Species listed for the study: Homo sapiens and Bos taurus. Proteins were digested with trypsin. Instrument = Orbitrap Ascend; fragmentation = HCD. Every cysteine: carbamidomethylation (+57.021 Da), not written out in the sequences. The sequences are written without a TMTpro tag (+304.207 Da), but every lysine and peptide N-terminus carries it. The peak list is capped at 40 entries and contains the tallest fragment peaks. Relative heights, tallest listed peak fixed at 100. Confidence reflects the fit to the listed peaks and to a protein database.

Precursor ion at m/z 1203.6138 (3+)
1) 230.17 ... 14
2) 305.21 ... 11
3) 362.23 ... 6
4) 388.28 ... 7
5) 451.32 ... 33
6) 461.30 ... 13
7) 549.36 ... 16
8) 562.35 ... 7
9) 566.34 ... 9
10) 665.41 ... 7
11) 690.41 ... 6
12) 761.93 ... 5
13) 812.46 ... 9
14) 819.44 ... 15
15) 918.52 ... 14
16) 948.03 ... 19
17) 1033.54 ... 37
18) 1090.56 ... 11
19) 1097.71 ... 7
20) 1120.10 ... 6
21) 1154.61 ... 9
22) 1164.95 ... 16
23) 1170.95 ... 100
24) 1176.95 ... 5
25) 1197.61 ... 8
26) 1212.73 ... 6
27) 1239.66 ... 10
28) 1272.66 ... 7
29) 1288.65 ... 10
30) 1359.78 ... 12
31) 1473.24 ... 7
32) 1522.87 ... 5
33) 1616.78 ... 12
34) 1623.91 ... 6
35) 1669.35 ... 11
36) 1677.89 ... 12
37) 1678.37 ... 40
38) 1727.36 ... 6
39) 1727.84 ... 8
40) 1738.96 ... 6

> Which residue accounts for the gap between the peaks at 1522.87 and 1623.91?
The gap is 101.04, which matches threonine (T), residue mass 101.05.

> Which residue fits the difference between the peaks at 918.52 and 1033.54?
The spacing of 115.02 matches aspartate (D), whose residue mass is 115.03.

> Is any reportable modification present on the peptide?
Yes: phosphorylation on S10.

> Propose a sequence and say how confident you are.
GVTQEVDGLS[Phospho]QTDGTLTYFDKVDK (confidence 90%); else GVTQEVDGLSQT[Phospho]DGTLTYFDKVDK (confidence 5%)
Localization is not certain.

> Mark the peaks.
305.21 -> whole tag, 362.23 -> b1, 451.32 -> y1, 461.30 -> b2, 549.36 -> y4^2, 562.35 -> b3, 566.34 -> y2, 665.41 -> y3, 690.41 -> b4, 761.93 -> y7^2, 812.46 -> y8^2, 819.44 -> b5, 918.52 -> b6, 948.03 -> y11^2, 1033.54 -> b7, 1090.56 -> b8, 1097.71 -> y4, 1120.10 -> y14^2, 1154.61 -> y15-H3PO4^2, 1170.95 -> precursor-H3PO4^3, 1197.61 -> precursor-H2O^3, 1212.73 -> y5, 1239.66 -> y17-H3PO4^2, 1272.66 -> b10-H3PO4, 1288.65 -> y17^2, 1473.24 -> b22-H3PO4^2, 1522.87 -> y7, 1623.91 -> y8

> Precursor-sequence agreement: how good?
Taking 1203.6233 as the calculated m/z, the error equals -7.9 ppm.

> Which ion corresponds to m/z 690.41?
The peak at m/z 690.41 belongs to b4, i.e. the first 4 residues (GVTQ), charge 1+.

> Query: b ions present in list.
b1, b2, b3, b4, b5, b6, b7 and b8.